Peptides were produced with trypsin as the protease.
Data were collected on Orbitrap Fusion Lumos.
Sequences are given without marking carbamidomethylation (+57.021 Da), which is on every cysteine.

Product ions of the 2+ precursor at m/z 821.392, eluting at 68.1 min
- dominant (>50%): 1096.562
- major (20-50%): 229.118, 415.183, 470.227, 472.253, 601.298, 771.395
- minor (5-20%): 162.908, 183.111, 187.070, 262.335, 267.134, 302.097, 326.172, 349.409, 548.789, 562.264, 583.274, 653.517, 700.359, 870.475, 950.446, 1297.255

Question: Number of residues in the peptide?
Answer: Its length is 16 residues.

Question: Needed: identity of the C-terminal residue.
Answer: Residue: lysine (K).

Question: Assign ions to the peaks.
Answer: y(5) 472.253; y(6) +E 601.298; y(7) +V 700.359; y(8) +A 771.395; y(9) +V 870.475; y(11) +PE 1096.562; y(11)^2+ 548.789; b(2) +LD 229.118; b(4) +AD 415.183; y(6)-18 583.274; internal-DA 187.070; internal-DAD 302.097; internal-PEV 326.172

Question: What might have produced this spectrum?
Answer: LDADMPEVAVEGPNGK (0.99)

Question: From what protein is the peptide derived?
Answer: Neuroblast differentiation-associated protein AHNAK (AHNAK, Q09666), residues 2353 to 2368.

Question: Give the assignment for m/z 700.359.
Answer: For m/z 700.359, the assignment is y(7): the last 7 residues (VEGPNGK), charge 1+.

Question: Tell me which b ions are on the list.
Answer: b2 and b4.

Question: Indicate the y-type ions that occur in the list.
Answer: y5, y6, y7, y8, y9 and y11.